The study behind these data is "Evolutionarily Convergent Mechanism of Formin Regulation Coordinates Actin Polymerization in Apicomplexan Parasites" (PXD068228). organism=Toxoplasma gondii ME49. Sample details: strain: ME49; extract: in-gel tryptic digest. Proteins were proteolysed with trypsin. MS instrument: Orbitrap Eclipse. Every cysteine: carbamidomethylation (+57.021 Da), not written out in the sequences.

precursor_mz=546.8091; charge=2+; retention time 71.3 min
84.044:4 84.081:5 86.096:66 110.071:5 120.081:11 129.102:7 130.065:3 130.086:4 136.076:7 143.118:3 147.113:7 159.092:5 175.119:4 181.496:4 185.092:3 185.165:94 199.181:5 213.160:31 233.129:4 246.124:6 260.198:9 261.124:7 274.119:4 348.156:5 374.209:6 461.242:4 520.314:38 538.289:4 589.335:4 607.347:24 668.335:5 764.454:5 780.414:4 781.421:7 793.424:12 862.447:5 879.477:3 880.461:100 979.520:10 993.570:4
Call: LVSWSPYLK
Estimated confidence: 99%
Other possibilities: none
Mods: none
Formula: C54H81N11O13
Explained intensity: 87%
Bond coverage: 7 of 8
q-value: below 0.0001
Protein match: valine--tRNA ligase (TGME49_253290, S8FAP5)
Protein's organism: Toxoplasma gondii
Order not shown by the fragments: P6-Y7
Marked peaks: [(880.461, "y7"), (185.165, "a2"), (86.096, "immonium L/I"), (520.314, "y4"), (213.160, "b2"), (607.347, "y5"), (793.424, "y6"), (979.520, "y8"), (260.198, "y2"), (136.076, "immonium Y"), (147.113, "y1"), (261.124, "int PY"), (129.102, "y1-18"), (374.209, "int PYL"), (246.124, "int SW-28"), (159.092, "immonium W"), (348.156, "int SPY"), (84.081, "immonium K-17"), (862.447, "y7-18"), (274.119, "int SW"), (461.242, "int SPYL"), (233.129, "int PY-28"), (589.335, "y5-18"), (130.086, "y1-17"), (185.092, "int SP")]